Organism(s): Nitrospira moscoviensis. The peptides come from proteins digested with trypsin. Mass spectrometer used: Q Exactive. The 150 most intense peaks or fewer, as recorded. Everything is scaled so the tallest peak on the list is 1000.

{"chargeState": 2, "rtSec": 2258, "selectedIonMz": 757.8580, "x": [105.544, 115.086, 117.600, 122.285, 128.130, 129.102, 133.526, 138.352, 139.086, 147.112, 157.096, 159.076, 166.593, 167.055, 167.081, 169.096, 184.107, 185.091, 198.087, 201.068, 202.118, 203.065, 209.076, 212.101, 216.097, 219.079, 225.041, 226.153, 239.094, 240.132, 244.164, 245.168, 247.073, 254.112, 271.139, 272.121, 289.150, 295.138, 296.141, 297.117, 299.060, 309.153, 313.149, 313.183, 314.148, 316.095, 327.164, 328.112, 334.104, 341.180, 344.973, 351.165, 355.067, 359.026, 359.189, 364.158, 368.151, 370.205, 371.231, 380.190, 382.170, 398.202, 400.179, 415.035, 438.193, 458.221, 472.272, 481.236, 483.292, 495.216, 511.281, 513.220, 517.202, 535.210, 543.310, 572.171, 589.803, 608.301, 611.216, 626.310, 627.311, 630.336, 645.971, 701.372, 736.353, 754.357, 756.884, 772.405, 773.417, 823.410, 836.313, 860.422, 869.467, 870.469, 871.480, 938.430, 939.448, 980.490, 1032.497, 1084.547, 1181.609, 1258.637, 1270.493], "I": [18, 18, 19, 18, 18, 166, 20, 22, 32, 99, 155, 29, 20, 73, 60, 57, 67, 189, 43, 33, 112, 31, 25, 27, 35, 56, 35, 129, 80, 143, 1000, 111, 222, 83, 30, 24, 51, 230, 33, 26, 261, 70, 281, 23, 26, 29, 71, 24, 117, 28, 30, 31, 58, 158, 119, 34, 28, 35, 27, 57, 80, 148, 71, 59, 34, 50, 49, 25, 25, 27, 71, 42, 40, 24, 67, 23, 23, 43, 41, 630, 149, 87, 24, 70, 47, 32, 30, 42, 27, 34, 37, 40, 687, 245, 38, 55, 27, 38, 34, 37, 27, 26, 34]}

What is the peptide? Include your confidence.
1) MDSPSQPAASAIDPK (99%)

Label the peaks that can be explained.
{"147.112": "y1", "244.164": "y2", "359.189": "y3", "472.272": "y4", "543.310": "y5", "630.336": "y6", "701.372": "y7", "772.405": "y8", "869.467": "y9", "1084.547": "y11", "1181.609": "y12", "247.073": "b2", "334.104": "b3", "129.102": "y1-H2O", "226.153": "y2-H2O", "341.180": "y3-H2O", "980.490": "y10-NH3", "626.310": "y13-NH3(2+)", "316.095": "b3-H2O", "219.079": "a2", "157.096": "int(SP-CO)", "159.076": "int(AS)", "167.081": "int(SP-H2O)", "169.096": "int(PA)", "185.091": "int(SP)", "198.087": "int(SQ-H2O)", "203.065": "int(DS)", "216.097": "int(SQ)", "240.132": "int(PAA)", "254.112": "int(SPS-H2O)", "272.121": "int(SPS)", "295.138": "int(PSQ-H2O)", "313.149": "int(PSQ)", "327.164": "int(PAAS)", "398.202": "int(PAASA)", "400.179": "int(SPSQ)", "481.236": "int(PSQPA)", "511.281": "int(PAASAI)", "245.168": "y2 iso1", "296.141": "int(PSQ-H2O) iso1", "870.469": "y9 iso1", "871.480": "y9 iso2"}

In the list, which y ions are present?
y1, y2, y3, y4, y5, y6, y7, y8, y9, y11 and y12.

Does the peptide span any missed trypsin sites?
Missed cleavages: none.

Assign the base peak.
The ion at m/z 244.164 is y2, corresponding to the last 2 residues (PK), charge 1+.

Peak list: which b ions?
b2 and b3.